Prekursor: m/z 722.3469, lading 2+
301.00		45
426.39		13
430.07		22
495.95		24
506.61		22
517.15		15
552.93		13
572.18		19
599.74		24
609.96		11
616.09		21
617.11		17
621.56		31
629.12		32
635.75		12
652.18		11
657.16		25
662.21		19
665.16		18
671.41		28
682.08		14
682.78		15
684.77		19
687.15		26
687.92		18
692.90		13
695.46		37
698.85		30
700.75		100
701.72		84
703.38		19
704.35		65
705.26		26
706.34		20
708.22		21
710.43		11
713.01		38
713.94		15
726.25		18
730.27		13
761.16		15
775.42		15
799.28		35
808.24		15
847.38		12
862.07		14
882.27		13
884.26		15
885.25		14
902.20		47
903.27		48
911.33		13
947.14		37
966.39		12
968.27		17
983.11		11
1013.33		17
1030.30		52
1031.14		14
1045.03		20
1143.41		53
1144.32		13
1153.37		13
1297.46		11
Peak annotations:
- y5, 629.12
- y7 +GI, 799.28
- y8 +C, 902.20
- y9 +Q, 1030.30
- y10 +L, 1143.41
- y10++, 572.18
- y11++ +V, 621.56
- y12++ +S, 665.16
- b3 +NSV, 301.00
- b12, 1297.46
- y9-NH3, 1013.33
- b9-H2O or y8-H2O, 884.26
- parent-H2O++, 713.01
- y9 iso1, 1031.14
- y10 iso1, 1144.32
Candidates:
  NSVLQCGISHEEK (99%)
Formula: C59H98N18O22S; Calculated monoisotopic mass: 1442.6824 Da; Intensity explained: 29%; Bonds covered: 8 of 12; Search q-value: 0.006; Order taken from the database: G7-I8, S9-E12

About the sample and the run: The protease used was trypsin. Dissociation method: CID. Expect fragment mass errors of up to 0.5 m/z.